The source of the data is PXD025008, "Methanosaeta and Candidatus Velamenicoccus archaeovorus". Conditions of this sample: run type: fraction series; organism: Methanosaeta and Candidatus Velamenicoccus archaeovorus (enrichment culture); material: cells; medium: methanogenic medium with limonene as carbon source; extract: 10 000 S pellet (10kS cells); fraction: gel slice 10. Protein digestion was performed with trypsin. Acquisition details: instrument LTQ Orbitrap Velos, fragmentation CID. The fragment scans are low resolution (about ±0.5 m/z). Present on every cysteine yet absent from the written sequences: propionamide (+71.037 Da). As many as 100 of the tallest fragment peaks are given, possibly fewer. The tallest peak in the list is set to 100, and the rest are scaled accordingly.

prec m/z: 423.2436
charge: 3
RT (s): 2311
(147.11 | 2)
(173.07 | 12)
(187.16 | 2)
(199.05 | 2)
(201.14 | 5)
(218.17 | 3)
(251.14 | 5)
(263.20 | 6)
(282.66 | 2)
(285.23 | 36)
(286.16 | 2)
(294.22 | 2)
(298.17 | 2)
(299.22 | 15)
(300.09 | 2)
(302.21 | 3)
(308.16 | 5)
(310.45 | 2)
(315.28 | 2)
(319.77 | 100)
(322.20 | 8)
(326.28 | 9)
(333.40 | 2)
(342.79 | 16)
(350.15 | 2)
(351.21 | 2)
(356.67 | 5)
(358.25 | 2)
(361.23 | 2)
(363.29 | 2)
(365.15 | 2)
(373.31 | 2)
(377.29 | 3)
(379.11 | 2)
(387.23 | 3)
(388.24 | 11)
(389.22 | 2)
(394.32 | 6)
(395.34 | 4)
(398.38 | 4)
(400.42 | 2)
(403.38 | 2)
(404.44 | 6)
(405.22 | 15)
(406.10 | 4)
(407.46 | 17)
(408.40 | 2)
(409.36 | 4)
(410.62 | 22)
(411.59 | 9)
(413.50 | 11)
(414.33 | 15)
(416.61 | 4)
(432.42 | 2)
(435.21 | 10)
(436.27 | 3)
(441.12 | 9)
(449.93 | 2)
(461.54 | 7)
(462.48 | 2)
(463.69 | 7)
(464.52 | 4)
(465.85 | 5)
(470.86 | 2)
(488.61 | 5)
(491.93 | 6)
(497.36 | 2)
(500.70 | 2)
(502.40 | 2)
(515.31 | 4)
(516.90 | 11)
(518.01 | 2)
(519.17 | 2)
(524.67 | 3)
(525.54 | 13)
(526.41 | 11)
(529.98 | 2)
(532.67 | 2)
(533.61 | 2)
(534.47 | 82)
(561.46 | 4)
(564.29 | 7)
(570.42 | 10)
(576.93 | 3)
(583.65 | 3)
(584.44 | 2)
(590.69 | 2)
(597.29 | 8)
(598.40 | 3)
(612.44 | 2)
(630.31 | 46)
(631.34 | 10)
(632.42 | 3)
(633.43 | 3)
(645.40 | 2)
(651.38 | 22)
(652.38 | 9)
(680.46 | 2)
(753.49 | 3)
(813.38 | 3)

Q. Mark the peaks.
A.
- y1, 147.11
- a2, 173.07
- b2, 201.14
- y5^2+, 319.77
- b3, 387.23
- y3, 388.24
- y3 M+1, 389.22
- b7^2+ or y7^2+, 441.12
- b4, 515.31
- y4 or y8-H2O^2+, 525.54
- y8^2+, 534.47
- b5, 630.31
- b5 M+1, 631.34
- y6, 753.49

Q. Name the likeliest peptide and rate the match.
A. SLWKDIHLQK
ID confidence: confident

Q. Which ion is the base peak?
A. Ion: y5^2+. m/z: 319.77. Corresponds to the last 5 residues (IHLQK), charge 2+.

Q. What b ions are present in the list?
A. b2, b3, b4 and b5.

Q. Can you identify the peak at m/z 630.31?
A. m/z: 630.31 | Ion: b5 | Description: the first 5 residues (SLWKD), charge 1+